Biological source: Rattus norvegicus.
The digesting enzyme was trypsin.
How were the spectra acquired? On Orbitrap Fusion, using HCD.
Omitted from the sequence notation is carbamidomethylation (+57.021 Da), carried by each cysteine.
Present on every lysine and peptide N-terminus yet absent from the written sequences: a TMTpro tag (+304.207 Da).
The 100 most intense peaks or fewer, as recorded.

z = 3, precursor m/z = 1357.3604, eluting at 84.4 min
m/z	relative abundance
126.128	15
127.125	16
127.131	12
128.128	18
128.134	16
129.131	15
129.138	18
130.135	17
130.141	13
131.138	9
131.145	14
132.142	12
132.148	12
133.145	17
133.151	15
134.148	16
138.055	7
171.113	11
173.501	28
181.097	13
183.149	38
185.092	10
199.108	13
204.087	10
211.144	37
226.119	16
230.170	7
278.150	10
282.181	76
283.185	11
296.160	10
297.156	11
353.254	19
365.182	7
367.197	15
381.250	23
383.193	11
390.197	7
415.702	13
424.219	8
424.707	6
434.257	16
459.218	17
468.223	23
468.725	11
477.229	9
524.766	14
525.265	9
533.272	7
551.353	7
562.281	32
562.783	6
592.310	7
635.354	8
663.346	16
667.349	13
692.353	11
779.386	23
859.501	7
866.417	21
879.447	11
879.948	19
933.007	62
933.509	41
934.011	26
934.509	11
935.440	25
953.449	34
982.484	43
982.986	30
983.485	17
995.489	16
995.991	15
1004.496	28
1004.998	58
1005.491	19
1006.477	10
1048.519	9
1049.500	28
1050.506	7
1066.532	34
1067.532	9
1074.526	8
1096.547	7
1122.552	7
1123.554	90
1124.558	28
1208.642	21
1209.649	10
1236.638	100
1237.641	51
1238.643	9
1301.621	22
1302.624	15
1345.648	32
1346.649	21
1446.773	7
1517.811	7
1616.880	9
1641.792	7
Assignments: reporter = 126.13, reporter = 127.13, reporter = 127.13, reporter = 128.13, reporter = 128.13, reporter = 129.13, reporter = 129.14, reporter = 130.14, reporter = 130.14, reporter = 131.14, reporter = 131.15, reporter = 132.14, reporter = 132.15, reporter = 133.15, reporter = 133.15, reporter = 134.15, internal-AGP = 226.12, internal-PTP-H2O = 278.15, internal-PIA = 282.18, internal-PIA iso1 = 283.19, internal-PTP = 296.16, internal-AGPA = 297.16, internal-PPTA = 367.20, internal-IGIP = 381.25, internal-PTPS = 383.19, internal-PPTAG = 424.22, b1 = 434.26, b4 = 692.35, b5 = 779.39, b6 = 866.42, b7-H2O = 935.44, b7 = 953.45, b8-H2O = 1048.52, b8-NH3 = 1049.50, b8-NH3 iso1 = 1050.51, b8 = 1066.53, b8 iso1 = 1067.53, b9 = 1123.55, b9 iso1 = 1124.56, a10 = 1208.64, a10 iso1 = 1209.65, b10 = 1236.64, b10 iso1 = 1237.64, b10 iso2 = 1238.64, y14-CH4SO = 1345.65, y14-CH4SO iso1 = 1346.65, b12 = 1446.77, b13 = 1517.81, b14 = 1616.88, y18-CH4SO = 1641.79
Matches:
* ENSGSSSIGIPIAVPTPSPPTAGPAAPGAAPGSQYGTM(+15.99)TR (highly likely, 90%)
Chemical formula: C169[13C]7H282N46[15N]2O60S | Calculated mass: 4069.0387 Da | Precursor error: +5.1 ppm | From protein: Abl interactor 1 (Abi1, Q9QZM5) | Stretches of unproven order: N2-G4, P11-I12, P15-R40